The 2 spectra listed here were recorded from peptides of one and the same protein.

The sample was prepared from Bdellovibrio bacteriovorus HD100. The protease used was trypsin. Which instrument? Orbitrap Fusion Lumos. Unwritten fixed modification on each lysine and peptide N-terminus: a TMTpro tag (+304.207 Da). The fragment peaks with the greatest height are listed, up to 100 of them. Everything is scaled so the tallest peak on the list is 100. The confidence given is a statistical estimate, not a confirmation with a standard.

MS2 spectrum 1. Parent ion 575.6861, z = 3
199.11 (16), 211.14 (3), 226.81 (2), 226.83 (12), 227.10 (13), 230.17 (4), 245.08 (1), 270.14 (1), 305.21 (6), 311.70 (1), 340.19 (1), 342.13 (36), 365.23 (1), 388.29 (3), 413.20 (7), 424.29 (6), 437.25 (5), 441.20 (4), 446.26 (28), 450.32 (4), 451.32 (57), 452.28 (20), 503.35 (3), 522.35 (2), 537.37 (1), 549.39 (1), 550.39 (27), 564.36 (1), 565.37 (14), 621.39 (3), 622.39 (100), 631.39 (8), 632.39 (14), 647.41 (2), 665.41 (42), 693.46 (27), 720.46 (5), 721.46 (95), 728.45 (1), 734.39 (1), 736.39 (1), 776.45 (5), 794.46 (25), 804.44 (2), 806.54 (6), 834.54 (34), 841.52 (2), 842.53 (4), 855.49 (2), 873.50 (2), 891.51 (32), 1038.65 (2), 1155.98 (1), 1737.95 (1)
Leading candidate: FLGVLPEDVK, firm
Identified fragments: PE-CO internal (199.11) | LP internal (211.14) | PE internal (227.10) | ED internal (245.08) | whole tag (305.21) | LPE internal (340.19) | PED internal (342.13) | a1 (424.29) | y5-H2O++ (437.25) | PEDV internal (441.20) | y5++ (446.26) | y1 (451.32) | b1 (452.28) | a2 (537.37) | y2 (550.39) | b2 (565.37) | b3 (622.39) | y3-H2O (647.41) | y3 (665.41) | a4 (693.46) | b4 (721.46) | y4-H2O (776.45) | y4 (794.46) | a5 (806.54) | b5 (834.54) | y5-H2O (873.50) | y5 (891.51)

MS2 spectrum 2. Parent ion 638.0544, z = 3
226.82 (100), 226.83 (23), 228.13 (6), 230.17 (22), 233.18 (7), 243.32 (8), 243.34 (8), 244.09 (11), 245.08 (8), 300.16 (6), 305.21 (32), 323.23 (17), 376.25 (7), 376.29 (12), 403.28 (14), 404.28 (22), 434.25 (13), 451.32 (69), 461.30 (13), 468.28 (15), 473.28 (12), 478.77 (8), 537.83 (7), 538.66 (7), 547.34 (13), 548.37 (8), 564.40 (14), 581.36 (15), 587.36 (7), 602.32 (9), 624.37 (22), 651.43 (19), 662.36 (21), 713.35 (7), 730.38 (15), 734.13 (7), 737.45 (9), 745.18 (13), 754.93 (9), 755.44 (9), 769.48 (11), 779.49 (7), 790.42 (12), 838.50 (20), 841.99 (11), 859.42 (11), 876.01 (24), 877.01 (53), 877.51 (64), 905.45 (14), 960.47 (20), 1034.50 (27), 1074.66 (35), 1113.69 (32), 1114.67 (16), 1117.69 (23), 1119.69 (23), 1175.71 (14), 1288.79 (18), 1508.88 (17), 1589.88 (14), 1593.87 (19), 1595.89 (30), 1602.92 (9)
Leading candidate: VGYLTPGDKVVR, firm
Identified fragments: whole tag (305.21) | a1 (376.29) | y4++ (403.28) | b1 (404.28) | b2 (461.30) | y7++ (537.83) | b3 (624.37) | b4 (737.45) | y11++ (754.93) | y11++ isotope (755.44) | b5 (838.50) | y7 (1074.66) | y8 (1175.71) | y9 (1288.79) | y11 (1508.88)
Probably mixed in: ELDQDEVQSLK/3 at m/z 638.02, with y1 (451.32) | b2 (547.34) | y2 (564.40) | y3 (651.43) | b3 (662.36) | y4 (779.49) | b4 (790.42) | b5 (905.45) | b6 (1034.50)

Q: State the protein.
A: DNA topoisomerase (ATP-hydrolyzing) (top6A, Q6MJB7).

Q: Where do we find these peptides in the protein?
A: VGYLTPGDKVVR (53-64), FLGVLPEDVK (293-302).

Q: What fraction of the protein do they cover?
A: Residue count: 22 covered of 387 total (6%).